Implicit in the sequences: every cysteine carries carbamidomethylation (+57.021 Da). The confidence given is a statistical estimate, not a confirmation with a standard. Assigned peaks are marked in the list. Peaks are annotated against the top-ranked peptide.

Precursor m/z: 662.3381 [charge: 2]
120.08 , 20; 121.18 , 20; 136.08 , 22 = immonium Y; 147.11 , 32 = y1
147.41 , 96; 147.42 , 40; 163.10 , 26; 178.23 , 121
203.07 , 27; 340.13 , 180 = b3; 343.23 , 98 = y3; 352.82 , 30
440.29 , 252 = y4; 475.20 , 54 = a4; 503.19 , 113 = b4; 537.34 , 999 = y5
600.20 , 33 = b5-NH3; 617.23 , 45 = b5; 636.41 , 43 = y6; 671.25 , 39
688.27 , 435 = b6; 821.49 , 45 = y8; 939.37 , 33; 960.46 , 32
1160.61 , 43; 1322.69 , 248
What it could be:
1. [Gln->pyro-Glu]-QNNYNAVPPPVK: 99%
Mods: cyclisation to pyroglutamate on the N-terminus; Elemental formula: C60H90N16O18; Monoisotopic mass: 1322.6619 Da; Error: -0.2 ppm; Cleavages seen: 8 of 11; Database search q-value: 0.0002; Protein match: Cell division cycle and apoptosis regulator protein 1-like (LOC113500549, A0A7E5W9M1); Taxon: Trichoplusia ni; Observed mass: 1322.662 Da; Residues the ladder does not order: Q1-N3, P10-V11

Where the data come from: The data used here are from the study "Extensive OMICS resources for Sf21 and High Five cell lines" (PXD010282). Organisms in this study: Spodoptera frugiperda and Trichoplusia ni. Sample conditions: strain: High Five; material: cells; extract: tryptic peptides, high pH reversed-phase prefractionated; method: MaxQuant Andromeda peak list, HCD FTMS. Proteins were proteolysed with trypsin. Where isotope peaks gave a fragment's charge, it was converted to its singly charged m/z.